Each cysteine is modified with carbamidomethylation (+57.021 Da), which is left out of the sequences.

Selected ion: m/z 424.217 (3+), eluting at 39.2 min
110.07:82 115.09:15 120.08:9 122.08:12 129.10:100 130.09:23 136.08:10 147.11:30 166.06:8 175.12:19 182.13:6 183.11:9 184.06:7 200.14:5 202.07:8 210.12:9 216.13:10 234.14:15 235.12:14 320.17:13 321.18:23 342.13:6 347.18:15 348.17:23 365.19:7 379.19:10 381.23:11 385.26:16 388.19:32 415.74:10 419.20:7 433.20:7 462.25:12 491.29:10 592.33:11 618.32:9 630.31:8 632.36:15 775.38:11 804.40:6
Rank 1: KVTGEDPYPHK (50%)
Neutral mass: 1269.629 Da
Fragment matches: 147.11 (y1) | 381.23 (y3) | 321.18 (y5(2+)) | 630.31 (b6) | 129.10 (y1-18) | 130.09 (y1-17) | 342.13 (int. EDP) | 110.07 (imm H) | 136.08 (imm Y)

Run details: Sample: Mus musculus. For digestion, trypsin was used. Peptides were fragmented with HCD and the spectra were recorded on Orbitrap Exploris 480.